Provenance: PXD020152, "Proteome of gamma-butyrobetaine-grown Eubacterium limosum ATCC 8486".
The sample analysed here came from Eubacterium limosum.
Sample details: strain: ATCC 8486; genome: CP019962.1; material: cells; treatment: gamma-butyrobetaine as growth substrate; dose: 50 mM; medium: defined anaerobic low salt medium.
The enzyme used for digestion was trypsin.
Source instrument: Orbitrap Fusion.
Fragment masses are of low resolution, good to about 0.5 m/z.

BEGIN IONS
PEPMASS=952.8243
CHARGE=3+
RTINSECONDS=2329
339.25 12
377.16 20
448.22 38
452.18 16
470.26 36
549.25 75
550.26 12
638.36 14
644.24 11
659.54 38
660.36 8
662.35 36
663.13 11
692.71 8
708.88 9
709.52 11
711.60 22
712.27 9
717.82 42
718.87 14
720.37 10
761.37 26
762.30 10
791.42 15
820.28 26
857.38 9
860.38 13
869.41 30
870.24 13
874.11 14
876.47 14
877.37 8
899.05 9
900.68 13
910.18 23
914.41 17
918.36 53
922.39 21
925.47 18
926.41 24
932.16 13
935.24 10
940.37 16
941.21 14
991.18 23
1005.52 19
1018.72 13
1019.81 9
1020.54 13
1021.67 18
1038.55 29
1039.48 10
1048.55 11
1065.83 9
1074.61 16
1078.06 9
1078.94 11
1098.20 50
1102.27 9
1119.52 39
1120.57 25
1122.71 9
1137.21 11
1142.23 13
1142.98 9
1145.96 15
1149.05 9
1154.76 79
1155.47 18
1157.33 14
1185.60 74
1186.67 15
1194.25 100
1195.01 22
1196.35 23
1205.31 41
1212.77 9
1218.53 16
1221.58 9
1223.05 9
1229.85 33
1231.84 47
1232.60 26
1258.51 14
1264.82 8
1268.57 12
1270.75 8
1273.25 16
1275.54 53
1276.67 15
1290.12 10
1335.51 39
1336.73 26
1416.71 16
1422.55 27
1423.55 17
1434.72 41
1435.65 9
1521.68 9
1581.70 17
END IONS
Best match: VVISAPAGN[Deamidated]DLPTVVFGVNEDVLTADDK, 0.85
Modified residues: deamidation on N9 | Mass error: +2.5 ppm | Share of listed intensity explained: 59% | Cleavages seen: 18 of 27 | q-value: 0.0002 | Protein match: Glyceraldehyde-3-phosphate dehydrogenase (gap, A0AAC9QQJ1) | Location: 119-146 | Taxon: Eubacterium limosum | Order not fixed by the main ion series: V1-I3, P6-A7, G8-D10, P12-V14, D26-K28
Ions assigned: 377.16 = y3; 448.22 = y4; 470.26 = b5; 549.25 = y5; 550.26 = y5 13C; 638.36 = b7; 659.54 = b14-H2O++; 662.35 = y6; 708.88 = b15-H2O++; 717.82 = b15++; 761.37 = y7; 762.30 = y7 13C; 791.42 = b16++; 869.41 = b18++; 876.47 = y8; 877.37 = y8 13C; 910.18 = y17++; 925.47 = b10; 926.41 = b19++; 991.18 = b20++; 1005.52 = y9; 1020.54 = b11-H2O; 1038.55 = b11; 1039.48 = b11 13C; 1048.55 = b21++; 1098.20 = b22++; 1119.52 = y10; 1120.57 = y10 13C; 1154.76 = b23++; 1194.25 = y23++; 1205.31 = b24++; 1218.53 = y11; 1229.85 = y24++; 1231.84 = b25-H2O++; 1258.51 = y12-NH3; 1273.25 = y25++; 1275.54 = y12; 1276.67 = y12 13C; 1416.71 = b15-H2O; 1422.55 = y13; 1423.55 = y13 13C; 1434.72 = b15; 1435.65 = b15 13C; 1521.68 = y14